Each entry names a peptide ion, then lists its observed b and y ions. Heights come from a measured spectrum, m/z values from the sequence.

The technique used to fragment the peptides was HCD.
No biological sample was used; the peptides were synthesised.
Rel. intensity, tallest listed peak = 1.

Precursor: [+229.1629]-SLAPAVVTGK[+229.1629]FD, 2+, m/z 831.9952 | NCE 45
m=317.202;h=1.000 <b1>
m=430.286;h=0.770 <b2>
m=501.323;h=0.570 <b3>
m=598.376;h=0.060 <b4>
m=638.371;h=0.050 <y3>
m=669.413;h=0.240 <b5>
m=695.393;h=0.130 <y4>
m=768.482;h=0.120 <b6>
m=796.440;h=0.150 <y5>
m=867.550;h=0.040 <b7>
m=895.509;h=0.080 <y6>
m=994.577;h=0.030 <y7>
m=1065.614;h=0.020 <y8>
m=1162.667;h=0.050 <y9>

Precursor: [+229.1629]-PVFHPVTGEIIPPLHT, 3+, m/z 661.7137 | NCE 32
m=257.124;h=0.270 <y2>
m=282.661;h=0.010 <y5++>
m=355.713;h=0.310 <b4++>
m=370.208;h=0.010 <y3>
m=404.239;h=0.100 <b5++>
m=426.291;h=0.060 <b2>
m=453.774;h=0.290 <b6++>
m=467.261;h=0.060 <y4>
m=504.297;h=0.080 <b7++>
m=532.808;h=0.060 <b8++>
m=564.314;h=0.810 <y5>
m=573.360;h=0.280 <b3>
m=597.329;h=0.720 <b9++>
m=637.361;h=0.070 <y12++>
m=653.871;h=0.570 <b10++>
m=677.398;h=0.090 <y6>
m=710.419;h=1.000 <b4>
m=758.940;h=0.050 <b12++>
m=790.482;h=0.030 <y7>
m=864.008;h=0.010 <b14++>
m=906.540;h=0.010 <b6>
m=919.525;h=0.020 <y8>
m=976.546;h=0.050 <y9>
m=1077.594;h=0.140 <y10>
m=1176.662;h=0.010 <y11>
m=1193.652;h=0.020 <b9>
m=1273.715;h=0.010 <y12>
m=1306.736;h=0.030 <b10>
m=1419.820;h=0.090 <b11>

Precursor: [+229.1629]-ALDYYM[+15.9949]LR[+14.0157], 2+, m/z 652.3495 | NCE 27
m=189.135;h=0.370 <y1>
m=301.207;h=0.260 <b1>
m=414.291;h=0.140 <b2>
m=529.318;h=1.000 <b3>
m=692.382;h=0.170 <b4>
m=775.381;h=0.560 <y5>
m=855.445;h=0.210 <b5>
m=890.408;h=0.060 <y6>
m=1002.480;h=0.270 <b6>
m=1003.492;h=0.210 <y7>
m=1115.564;h=0.200 <b7>

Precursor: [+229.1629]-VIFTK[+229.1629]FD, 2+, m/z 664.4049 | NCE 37
m=329.239;h=1.000 <b1>
m=442.323;h=0.530 <b2>
m=524.352;h=0.250 <b5++>
m=589.391;h=0.250 <b3>
m=597.886;h=0.170 <b6++>
m=638.371;h=0.230 <y3>
m=690.439;h=0.190 <b4>
m=739.419;h=0.260 <y4>
m=886.487;h=0.400 <y5>
m=999.571;h=0.450 <y6>

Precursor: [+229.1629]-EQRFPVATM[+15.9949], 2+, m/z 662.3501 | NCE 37
m=166.053;h=1.000 <y1>
m=267.101;h=0.364 <y2>
m=359.213;h=0.697 <b1>
m=395.724;h=0.303 <b4++>
m=444.250;h=0.545 <b5++>
m=487.271;h=0.273 <b2>
m=493.785;h=0.939 <b6++>
m=529.303;h=1.000 <b7++>
m=534.259;h=0.121 <y5>
m=579.827;h=0.697 <b8++>
m=643.372;h=0.364 <b3>
m=790.441;h=0.182 <b4>
m=887.494;h=0.151 <b5>
m=965.487;h=0.182 <y8>
m=986.562;h=0.455 <b6>
m=1057.599;h=0.364 <b7>

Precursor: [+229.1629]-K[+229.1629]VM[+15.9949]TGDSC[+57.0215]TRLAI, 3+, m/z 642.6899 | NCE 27
m=132.102;h=0.070 <y1>
m=203.139;h=0.150 <y2>
m=294.218;h=0.160 <b1++>
m=343.752;h=0.250 <b2++>
m=417.270;h=0.210 <b3++>
m=467.793;h=0.170 <b4++>
m=472.324;h=0.060 <y4>
m=496.304;h=0.060 <b5++>
m=553.818;h=1.000 <b6++>
m=597.334;h=0.130 <b7++>
m=677.349;h=0.110 <b8++>
m=820.435;h=0.520 <y7>
m=992.483;h=0.150 <y9>
m=1093.531;h=0.090 <y10>

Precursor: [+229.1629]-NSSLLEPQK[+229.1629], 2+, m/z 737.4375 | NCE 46
m=344.213;h=0.420 <b1>
m=376.276;h=0.690 <y1>
m=431.245;h=0.360 <b2>
m=504.334;h=0.150 <y2>
m=518.277;h=1.000 <b3>
m=601.387;h=0.710 <y3>
m=631.361;h=0.730 <b4>
m=730.430;h=0.060 <y4>
m=744.445;h=0.300 <b5>
m=843.514;h=0.020 <y5>
m=873.488;h=0.140 <b6>
m=956.598;h=0.020 <y6>
m=970.541;h=0.010 <b7>

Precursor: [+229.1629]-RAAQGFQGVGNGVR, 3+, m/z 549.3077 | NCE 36
m=175.119;h=0.451 <y1>
m=193.639;h=0.049 <b1++>
m=264.676;h=0.049 <b3++>
m=274.187;h=0.024 <y2>
m=328.706;h=0.073 <b4++>
m=331.209;h=0.073 <y3>
m=357.216;h=0.171 <b5++>
m=386.271;h=0.024 <b1>
m=430.751;h=0.159 <b6++>
m=445.252;h=0.049 <y4>
m=494.780;h=0.268 <b7++>
m=502.273;h=0.439 <y5>
m=523.291;h=0.366 <b8++>
m=528.346;h=0.037 <b3>
m=572.825;h=0.146 <b9++>
m=601.342;h=0.256 <y6>
m=656.404;h=0.037 <b4>
m=658.363;h=1.000 <y7>
m=686.868;h=0.268 <b12++>
m=713.426;h=0.098 <b5>
m=736.402;h=0.110 <b13++>
m=786.422;h=0.281 <y8>
m=860.494;h=0.098 <b6>
m=933.490;h=0.061 <y9>
m=988.553;h=0.024 <b7>
m=990.512;h=0.098 <y10>
m=1045.574;h=0.061 <b8>
m=1118.570;h=0.024 <y11>
m=1144.642;h=0.012 <b9>
m=1189.607;h=0.024 <y12>
m=1260.644;h=0.024 <y13>